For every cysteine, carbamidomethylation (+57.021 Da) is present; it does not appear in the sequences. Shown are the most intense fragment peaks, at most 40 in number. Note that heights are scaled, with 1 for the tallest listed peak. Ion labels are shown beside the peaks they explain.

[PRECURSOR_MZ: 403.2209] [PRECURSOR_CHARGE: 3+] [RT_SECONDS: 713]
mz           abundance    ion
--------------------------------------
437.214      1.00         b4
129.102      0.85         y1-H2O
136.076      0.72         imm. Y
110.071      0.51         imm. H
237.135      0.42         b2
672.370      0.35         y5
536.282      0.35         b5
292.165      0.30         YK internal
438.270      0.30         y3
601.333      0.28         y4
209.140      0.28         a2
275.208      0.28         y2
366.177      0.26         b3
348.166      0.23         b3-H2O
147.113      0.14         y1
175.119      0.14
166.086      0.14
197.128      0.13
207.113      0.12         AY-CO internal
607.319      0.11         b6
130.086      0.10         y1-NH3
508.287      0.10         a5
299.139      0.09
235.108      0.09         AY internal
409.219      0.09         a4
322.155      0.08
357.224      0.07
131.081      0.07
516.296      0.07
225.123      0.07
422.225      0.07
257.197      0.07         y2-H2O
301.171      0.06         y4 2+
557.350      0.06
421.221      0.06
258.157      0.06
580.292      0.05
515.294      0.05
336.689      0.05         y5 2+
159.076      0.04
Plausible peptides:
  HVEAVAYYKK, 99%
Mods: none | Molecular formula: C57H86N14O15 | Monoisotopic mass: 1206.6397 Da | Explained intensity: 85% | Backbone bonds with an ion: 8 of 9 | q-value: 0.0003 | Protein's organism: Homo sapiens

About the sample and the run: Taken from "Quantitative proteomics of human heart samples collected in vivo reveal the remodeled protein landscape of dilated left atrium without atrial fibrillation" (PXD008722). The specimen is from Homo sapiens. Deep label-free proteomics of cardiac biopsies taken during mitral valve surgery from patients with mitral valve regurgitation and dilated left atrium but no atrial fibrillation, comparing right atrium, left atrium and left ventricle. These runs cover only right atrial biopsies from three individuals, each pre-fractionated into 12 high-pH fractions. Recorded for this sample: material: right atrium biopsy; clinical group: mitral valve regurgitation; fraction: 10. Enzyme used for proteolysis: trypsin. Instrument and fragmentation method: Q Exactive, HCD.